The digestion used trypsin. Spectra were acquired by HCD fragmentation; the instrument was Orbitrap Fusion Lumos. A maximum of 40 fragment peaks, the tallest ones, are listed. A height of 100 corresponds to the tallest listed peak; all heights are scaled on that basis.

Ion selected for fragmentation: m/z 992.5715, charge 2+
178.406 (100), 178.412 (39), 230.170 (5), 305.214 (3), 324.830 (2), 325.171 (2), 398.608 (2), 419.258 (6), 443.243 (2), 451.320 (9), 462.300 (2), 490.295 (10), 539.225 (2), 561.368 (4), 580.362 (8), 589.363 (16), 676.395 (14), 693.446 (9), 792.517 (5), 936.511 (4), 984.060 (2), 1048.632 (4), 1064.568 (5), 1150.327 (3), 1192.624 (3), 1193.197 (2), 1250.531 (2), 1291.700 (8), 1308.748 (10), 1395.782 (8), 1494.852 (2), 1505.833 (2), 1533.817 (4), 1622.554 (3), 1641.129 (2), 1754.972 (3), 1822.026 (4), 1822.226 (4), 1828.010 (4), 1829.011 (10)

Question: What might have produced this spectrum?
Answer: (tmtpro)-NAVSPYQQVIEK(tmtpro)
Confidence in the match: near certain

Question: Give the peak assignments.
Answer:
whole tag	305.214
b1	419.258
y1	451.320
a2	462.300
b2	490.295
a3	561.368
y2	580.362
b3	589.363
b4	676.395
y3	693.446
y4	792.517
b6	936.511
p-NH3++	984.060
y6	1048.632
b7	1064.568
b8	1192.624
b9	1291.700
y8	1308.748
y9	1395.782
y10	1494.852
a11	1505.833
b11	1533.817

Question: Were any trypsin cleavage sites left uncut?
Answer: There are none.

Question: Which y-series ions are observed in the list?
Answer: y1, y2, y3, y4, y6, y8, y9 and y10.

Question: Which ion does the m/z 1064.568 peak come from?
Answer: The ion at m/z 1064.568 is b7, corresponding to the first 7 residues (NAVSPYQ), charge 1+.